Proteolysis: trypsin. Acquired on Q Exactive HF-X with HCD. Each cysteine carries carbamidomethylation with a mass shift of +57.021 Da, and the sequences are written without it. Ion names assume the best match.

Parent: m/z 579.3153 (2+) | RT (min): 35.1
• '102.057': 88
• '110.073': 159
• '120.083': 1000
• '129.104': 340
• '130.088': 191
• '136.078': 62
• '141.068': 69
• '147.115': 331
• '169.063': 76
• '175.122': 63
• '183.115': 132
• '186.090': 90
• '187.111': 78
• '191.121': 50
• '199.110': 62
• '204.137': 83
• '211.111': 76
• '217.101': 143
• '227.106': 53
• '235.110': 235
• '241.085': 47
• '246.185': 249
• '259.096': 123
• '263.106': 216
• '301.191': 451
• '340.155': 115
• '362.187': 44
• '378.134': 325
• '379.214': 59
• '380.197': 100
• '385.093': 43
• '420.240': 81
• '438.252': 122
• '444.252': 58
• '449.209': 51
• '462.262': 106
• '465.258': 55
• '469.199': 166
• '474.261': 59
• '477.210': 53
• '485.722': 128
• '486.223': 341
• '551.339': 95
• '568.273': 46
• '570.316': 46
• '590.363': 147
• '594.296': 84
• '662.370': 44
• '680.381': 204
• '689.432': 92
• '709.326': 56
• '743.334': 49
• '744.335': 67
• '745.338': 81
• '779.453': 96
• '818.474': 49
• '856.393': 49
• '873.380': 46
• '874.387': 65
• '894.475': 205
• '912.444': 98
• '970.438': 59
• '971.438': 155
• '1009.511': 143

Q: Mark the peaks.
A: y1 at 147.115 | y2 at 246.185 | y4 at 462.262 | y5 at 590.363 | y6 at 689.432 | y7 at 818.474 | y8++ at 474.261 | b2 at 211.111 | b3 at 340.155 | b4 at 469.199 | b5 at 568.273 | b8 at 912.444 | y1-H2O at 129.104 | y1-NH3 at 130.088 | y4-H2O at 444.252 | y8-H2O++ at 465.258 | a2 at 183.115 | E immonium at 102.057

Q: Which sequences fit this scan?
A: [-17.0265]-QVEEVKSEVK
Confidence: 99%

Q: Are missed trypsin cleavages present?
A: The sequence shows 1: after K6.

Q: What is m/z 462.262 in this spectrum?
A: m/z 462.262, ion y4, the last 4 residues (SEVK), charge 1+.